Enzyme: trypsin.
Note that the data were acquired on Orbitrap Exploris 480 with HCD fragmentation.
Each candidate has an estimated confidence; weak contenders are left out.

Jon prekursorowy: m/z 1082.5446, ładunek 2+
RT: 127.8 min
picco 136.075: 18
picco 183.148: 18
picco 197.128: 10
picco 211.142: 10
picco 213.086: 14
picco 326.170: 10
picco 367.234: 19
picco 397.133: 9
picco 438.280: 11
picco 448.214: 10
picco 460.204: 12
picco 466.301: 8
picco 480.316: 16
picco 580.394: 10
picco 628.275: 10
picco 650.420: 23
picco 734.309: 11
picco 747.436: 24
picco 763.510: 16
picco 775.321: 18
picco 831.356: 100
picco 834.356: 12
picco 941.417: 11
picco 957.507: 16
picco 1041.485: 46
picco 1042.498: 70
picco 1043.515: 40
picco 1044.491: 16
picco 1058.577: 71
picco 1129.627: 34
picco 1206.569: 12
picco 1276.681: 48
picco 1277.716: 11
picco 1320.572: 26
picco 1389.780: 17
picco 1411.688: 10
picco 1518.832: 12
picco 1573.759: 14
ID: SDSGIWEIFAPDVPIGVAYK
Posterior probability: 90%
Molecular formula: C102H150N22O30
Error: -6.5 ppm
Bond coverage: 7 of 19
Neutral mass: 2163.075 Da
Ions assigned: 136.075: imm. Y | 367.234: internal VPIG | 460.204: b5 | 628.275: b6-18 | 747.436: y7 | 775.321: b7 | 1058.577: y10 | 1129.627: y11 | 1276.681: y12 | 1389.780: y13 | 1518.832: y14